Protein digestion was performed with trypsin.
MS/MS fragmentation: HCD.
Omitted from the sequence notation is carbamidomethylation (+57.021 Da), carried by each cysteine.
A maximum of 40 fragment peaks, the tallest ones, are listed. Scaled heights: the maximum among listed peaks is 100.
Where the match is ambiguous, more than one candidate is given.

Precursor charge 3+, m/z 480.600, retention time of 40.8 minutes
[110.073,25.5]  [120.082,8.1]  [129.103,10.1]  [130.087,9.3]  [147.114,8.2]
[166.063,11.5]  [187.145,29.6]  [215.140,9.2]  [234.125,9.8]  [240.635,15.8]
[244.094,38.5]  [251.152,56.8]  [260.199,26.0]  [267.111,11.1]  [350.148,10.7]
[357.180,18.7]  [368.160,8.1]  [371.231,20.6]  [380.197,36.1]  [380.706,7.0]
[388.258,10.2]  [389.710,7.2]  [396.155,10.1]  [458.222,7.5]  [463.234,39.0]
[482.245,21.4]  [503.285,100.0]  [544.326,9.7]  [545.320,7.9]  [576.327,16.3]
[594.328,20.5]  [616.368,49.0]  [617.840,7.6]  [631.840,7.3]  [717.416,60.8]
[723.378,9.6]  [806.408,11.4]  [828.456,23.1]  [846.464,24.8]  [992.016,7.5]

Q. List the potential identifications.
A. IHETIETIN(+0.98)QLK (prob. 0.95)

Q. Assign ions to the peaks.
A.
ion	m/z
y(4)+	503.285
y(6)+	717.416
b(2)+	251.152
y(5)+	616.368
b(4)-H2O+	463.234
int. N(+0.98)Q	244.094
b(3)+	380.197
int. TI-CO	187.145
y(2)+	260.199
Imm-H	110.073
y(7)+	846.464
y(7)-H2O+	828.456
y(3)-NH3+	371.231
b(5)+	594.328
int. IN(+0.98)Q	357.180
b(7)-H2O+	806.408
int. HE	267.111
int. HET-H2O	350.148
y(3)+	388.258
y(1)-H2O+	129.103
b(6)+	723.378
y(1)-NH3+	130.087
int. TI	215.140
y(1)+	147.114
int. HET	368.160

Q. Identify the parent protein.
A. SWI/SNF-related matrix-associated actin-dependent regulator of chromatin subfamily D member 1 (SMARCD1, Q96GM5), residues 424 to 435.

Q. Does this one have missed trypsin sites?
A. There are none.

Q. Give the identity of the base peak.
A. m/z 503.285, ion y(4)+, the last 4 residues (NQLK), charge 1+.